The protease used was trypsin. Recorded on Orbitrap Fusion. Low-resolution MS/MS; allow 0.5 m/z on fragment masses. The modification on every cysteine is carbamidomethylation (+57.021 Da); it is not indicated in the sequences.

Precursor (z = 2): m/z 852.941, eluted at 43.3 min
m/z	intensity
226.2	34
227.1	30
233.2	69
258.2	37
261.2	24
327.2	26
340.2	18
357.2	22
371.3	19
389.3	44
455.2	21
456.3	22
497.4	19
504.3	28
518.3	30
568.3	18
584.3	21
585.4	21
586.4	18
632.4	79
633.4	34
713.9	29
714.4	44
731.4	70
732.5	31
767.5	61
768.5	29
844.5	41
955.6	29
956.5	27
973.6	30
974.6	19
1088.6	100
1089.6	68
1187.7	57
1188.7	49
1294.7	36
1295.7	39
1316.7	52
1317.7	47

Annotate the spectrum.
mz,ion
504.3,y_4
632.4,y_6
731.4,y_7
844.5,y_8
973.6,y_9
1088.6,y_10
1187.7,y_11
1316.7,y_12
261.2,b_2
518.3,b_4
974.6,b_8
258.2,y_2-18
357.2,y_7-18(2+)
955.6,y_9-18
585.4,y_11-18(2+)
713.9,y_13-18(2+)
714.4,b_6-18
233.2,a_2
371.3,b_3-18 or y_3-18
389.3,y_3 or b_3
633.4,y_6 M+1
1089.6,y_10 M+1
1188.7,y_11 M+1
1317.7,y_12 M+1

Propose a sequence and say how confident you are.
FLQEVDEIVGADLEK
Certainty: firm

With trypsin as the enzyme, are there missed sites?
Zero missed sites.